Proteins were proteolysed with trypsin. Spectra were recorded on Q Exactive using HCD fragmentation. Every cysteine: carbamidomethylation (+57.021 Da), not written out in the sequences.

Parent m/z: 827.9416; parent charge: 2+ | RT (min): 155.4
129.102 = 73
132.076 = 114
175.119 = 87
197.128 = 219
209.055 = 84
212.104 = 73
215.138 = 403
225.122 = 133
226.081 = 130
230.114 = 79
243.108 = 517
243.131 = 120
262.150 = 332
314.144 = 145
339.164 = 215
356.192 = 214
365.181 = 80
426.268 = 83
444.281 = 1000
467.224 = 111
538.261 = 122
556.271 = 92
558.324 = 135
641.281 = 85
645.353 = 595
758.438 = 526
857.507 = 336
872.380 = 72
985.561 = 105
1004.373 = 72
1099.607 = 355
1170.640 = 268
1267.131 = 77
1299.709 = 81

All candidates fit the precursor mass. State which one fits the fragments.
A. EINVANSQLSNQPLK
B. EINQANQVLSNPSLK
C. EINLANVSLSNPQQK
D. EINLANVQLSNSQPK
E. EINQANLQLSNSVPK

EINQANQVLSNPSLK, labeled B. For the b and y ions, the match counts are 1 for A, 10 for B, 1 for C, 1 for D and 5 for E.

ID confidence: 99%
Peak annotations: y1-H2O 129.102; internal NP 212.104; a2 215.138; b2-H2O 225.122; internal NQ 243.108; b2 243.131; internal NQA 314.144; b3-H2O 339.164; internal INQ 356.192; y4-H2O 426.268; y4 444.281; b4-H2O 467.224; b5-H2O 538.261; b5 556.271; y5 558.324; y6 645.353; y7 758.438; y8 857.507; y9 985.561; y10 1099.607; y11 1170.640